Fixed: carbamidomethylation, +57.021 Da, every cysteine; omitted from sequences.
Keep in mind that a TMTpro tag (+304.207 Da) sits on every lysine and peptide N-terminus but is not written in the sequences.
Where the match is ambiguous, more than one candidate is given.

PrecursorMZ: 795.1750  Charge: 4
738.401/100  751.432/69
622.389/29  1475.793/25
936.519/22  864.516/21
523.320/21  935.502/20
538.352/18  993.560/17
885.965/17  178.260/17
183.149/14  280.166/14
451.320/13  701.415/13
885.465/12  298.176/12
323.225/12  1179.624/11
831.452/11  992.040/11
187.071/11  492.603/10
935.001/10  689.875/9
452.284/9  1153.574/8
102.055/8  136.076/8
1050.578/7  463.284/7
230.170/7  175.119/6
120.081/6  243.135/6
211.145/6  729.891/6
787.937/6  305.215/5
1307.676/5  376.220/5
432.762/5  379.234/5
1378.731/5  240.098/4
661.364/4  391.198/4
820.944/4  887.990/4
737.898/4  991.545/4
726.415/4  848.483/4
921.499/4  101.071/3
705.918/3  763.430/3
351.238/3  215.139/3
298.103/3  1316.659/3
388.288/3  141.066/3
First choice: TGPPSYAKDDEVICTSFYSK
Certainty: secure, 99%
Theoretical neutral mass: 3176.6522 Da | Precursor error: +5.9 ppm | Intensity explained: 23% | Bond coverage: 11 of 19 | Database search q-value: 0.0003 | Protein match: Laminin subunit alpha-2 (Lama2, Q60675) | Position in protein: 182-201 | Stretches of unproven order: T1-G2, P3-K8, C14-S16
Annotated peaks: 102.055: imm. E | 120.081: imm. F | 136.076: imm. Y | 305.215: tag ion | 451.320: y_1 | 463.284: b_2 | 538.352: y_2 | 701.415: y_3 | 705.918: b_8 2+ | 726.415: b_5-H2O | 763.430: b_9 2+ | 820.944: b_10 2+ | 831.452: y_4-NH3 | 848.483: y_4 | 885.465: b_11 2+ | 885.965: b_11 2+ isotope | 935.001: b_12 2+ | 935.502: b_12 2+ isotope | 991.545: b_13 2+

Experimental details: The specimen is from Mus musculus. Sample conditions: material: heart. Protease: trypsin. Setup: Orbitrap Fusion Lumos, HCD.